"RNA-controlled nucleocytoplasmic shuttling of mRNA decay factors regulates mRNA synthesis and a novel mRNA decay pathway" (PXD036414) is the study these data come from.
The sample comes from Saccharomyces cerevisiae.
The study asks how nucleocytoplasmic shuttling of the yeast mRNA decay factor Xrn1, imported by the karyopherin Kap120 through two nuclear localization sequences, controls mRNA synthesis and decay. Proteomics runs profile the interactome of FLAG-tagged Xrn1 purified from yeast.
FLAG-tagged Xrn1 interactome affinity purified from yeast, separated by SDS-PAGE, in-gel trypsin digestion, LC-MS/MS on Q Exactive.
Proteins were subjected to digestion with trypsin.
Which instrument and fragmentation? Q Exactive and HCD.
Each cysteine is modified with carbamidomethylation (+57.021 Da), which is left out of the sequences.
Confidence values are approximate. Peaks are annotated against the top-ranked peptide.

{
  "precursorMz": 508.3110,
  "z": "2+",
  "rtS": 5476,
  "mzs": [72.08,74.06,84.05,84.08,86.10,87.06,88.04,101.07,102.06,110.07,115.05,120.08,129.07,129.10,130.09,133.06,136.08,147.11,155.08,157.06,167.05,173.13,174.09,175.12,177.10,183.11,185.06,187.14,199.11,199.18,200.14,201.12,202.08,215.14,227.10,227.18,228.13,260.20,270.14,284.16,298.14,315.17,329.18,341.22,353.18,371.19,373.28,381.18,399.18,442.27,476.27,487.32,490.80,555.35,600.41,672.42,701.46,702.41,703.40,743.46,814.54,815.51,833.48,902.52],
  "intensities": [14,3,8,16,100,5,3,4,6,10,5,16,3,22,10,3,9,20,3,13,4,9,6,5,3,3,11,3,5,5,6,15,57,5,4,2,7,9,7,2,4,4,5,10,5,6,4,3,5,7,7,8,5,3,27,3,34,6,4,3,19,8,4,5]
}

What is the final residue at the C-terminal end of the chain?
Lysine (K).

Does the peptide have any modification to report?
No, nothing to report.

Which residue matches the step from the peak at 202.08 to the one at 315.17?
The observed gap, 113.09, agrees with the residue mass of leucine or isoleucine (L/I), 113.08.

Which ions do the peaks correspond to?
147.11 [y1], 260.20 [y2], 373.28 [y3], 487.32 [y4], 600.41 [y5], 701.46 [y6], 814.54 [y7], 202.08 [b2], 315.17 [b3], 129.10 [y1-H2O], 130.09 [y1-NH3], 185.06 [b2-NH3], 298.14 [b3-NH3], 399.18 [b4-NH3], 174.09 [a2], 187.14 [int. LT-CO], 199.18 [int. LL-CO], 200.14 [int. NL-CO], 215.14 [int. LT], 227.18 [int. LL], 228.13 [int. NL], 329.18 [int. NLT], 341.22 [int. LNL], 442.27 [int. NLTL], 74.06 [immonium T], 84.08 [immonium K-NH3], 86.10 [immonium L/I], 87.06 [immonium N]

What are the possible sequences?
SNLTLNLLK [confident]

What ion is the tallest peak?
For m/z 86.10, the assignment is immonium L/I: the immonium ion of leucine or isoleucine.

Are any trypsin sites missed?
None were missed.

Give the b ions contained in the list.
b2 and b3.

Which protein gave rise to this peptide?
5'-3' exoribonuclease 1 (XRN1, P22147), residues 1044 to 1052.